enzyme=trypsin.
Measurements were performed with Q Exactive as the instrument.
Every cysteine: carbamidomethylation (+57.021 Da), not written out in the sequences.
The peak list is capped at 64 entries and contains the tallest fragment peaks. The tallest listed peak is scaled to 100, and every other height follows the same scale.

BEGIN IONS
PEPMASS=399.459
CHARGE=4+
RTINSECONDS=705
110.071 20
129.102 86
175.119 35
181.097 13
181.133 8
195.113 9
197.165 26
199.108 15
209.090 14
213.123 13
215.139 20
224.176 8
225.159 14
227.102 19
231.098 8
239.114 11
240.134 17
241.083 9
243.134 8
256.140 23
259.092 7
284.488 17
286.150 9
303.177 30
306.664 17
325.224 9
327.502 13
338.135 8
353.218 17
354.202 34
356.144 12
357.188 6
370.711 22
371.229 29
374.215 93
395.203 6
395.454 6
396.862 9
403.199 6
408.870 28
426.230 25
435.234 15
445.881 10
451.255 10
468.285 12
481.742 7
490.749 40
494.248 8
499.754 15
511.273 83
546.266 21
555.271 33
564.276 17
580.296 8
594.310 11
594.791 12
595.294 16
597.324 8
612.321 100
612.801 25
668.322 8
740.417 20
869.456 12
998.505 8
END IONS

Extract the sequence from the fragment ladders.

At charge 4+, a precursor m/z of 399.459 gives a neutral mass of 1593.807 Da.

y ladder, starting at 19.018 for water plus a proton, read from the C-terminus:
y1 175.119: +156.101 = R
y2 303.177: +128.058 = Q
y3 374.215: +71.038 = A
y4 511.273: +137.058 = H
y5 612.321: +101.048 = T
y6 740.417: +128.096 = K
y7 869.456: +129.039 = E
y8 998.505: +129.049 = E
The gap from the last y ion to the whole peptide (MH+) is 596.31, which corresponds to a stretch of undetermined residues

Starting from a proton (1.007), the b series reads from the N-terminus:
b ion 371.229: +370.222 = a stretch of undetermined residues
b ion 468.285: +97.056 = P
b ion 597.324: +129.039 = E

Putting the steps together: <gap 370.222>PEEEKTHAQR. This is not a full sequence.

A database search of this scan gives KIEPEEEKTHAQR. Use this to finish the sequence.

Gap 370.222 -> KIE (370.222)
The whole peptide comes to 1593.811 Da, against 1593.807 measured.

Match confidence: 0.99
Peak assignments:
- 612.321: y5
- 374.215: y3
- 511.273: y4
- 490.749: y8-H2O++
- 175.119: y1
- 354.202: b3-NH3
- 555.271: y9-H2O++
- 303.177: y2
- 371.229: b3
- 408.870: y10+++
- 612.801: y10++
- 426.230: y7-H2O++
- 256.140: y4++
- 370.711: y6++
- 740.417: y6
- 215.139: internal IE-CO
- 110.071: immonium H
- 227.102: internal EP
- 564.276: y9++
- 306.664: y5++
- 353.218: b3-H2O
- 595.294: y5-NH3
- 499.754: y8++
- 435.234: y7++
- 199.108: internal EP-CO
- 209.090: internal EP-H2O
- 225.159: b2-NH3
- 356.144: internal EPE
- 869.456: y7
- 468.285: b4
- 239.114: internal TH
- 594.310: y5-H2O
- 451.255: b4-NH3
- 241.083: internal EE-H2O
- 286.150: y2-NH3
- 243.134: internal IE
- 597.324: b5
- 224.176: b2-H2O
- 494.248: y4-NH3
- 580.296: b5-NH3
- 231.098: internal EE-CO
- 668.322: y11-H2O++
- 338.135: internal EPE-H2O
- 998.505: y8
- 259.092: internal EE
- 357.188: y3-NH3
- 395.454: prec-NH3++++ isotope
- 395.203: prec-NH3++++